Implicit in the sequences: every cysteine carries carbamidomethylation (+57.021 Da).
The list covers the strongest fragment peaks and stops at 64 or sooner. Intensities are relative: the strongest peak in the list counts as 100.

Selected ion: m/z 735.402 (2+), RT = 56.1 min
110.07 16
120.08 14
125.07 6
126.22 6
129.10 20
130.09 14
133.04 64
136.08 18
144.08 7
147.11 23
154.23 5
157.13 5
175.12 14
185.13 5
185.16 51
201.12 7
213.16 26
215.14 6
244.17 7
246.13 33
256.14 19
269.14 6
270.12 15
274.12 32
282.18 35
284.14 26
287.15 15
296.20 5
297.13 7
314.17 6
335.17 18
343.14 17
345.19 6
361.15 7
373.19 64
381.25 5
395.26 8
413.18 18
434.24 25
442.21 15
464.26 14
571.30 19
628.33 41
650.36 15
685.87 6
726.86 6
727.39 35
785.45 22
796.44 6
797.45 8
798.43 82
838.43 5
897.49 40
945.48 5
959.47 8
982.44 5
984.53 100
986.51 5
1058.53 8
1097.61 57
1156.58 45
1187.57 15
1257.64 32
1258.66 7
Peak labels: 110.07: imm H, 129.10: y1-H2O, 130.09: y1-NH3, 133.04: imm C(cam), 147.11: y1, 185.16: a2, 201.12: int LS, 213.16: b2, 246.13: int LC-CO, 274.12: int LC, 335.17: y3, 343.14: int CLS-H2O, 345.19: a3, 361.15: int CLS, 373.19: b3, 434.24: y4, 571.30: y5, 628.33: y6, 685.87: y13 2+, 727.39: y7, 798.43: y8, 897.49: y9, 984.53: y10, 1097.61: y11, 1257.64: y12
Rank 1: VLCLSVAVGHVGMK
Match probability: 0.99
Molecular formula: C64H112N18O17S2; Theoretical neutral mass: 1468.7894 Da; Explained intensity: 65%; Bond coverage: 12 of 13; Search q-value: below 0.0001; Protein's organism: Drosophila melanogaster

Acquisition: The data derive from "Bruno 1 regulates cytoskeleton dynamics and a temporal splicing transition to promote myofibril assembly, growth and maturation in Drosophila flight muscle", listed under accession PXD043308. The sample is from Drosophila melanogaster. Experimental condition: material: flight muscle. Cleaved with trypsin. The fragmentation method was HCD, and the measurements were made on Q Exactive HF.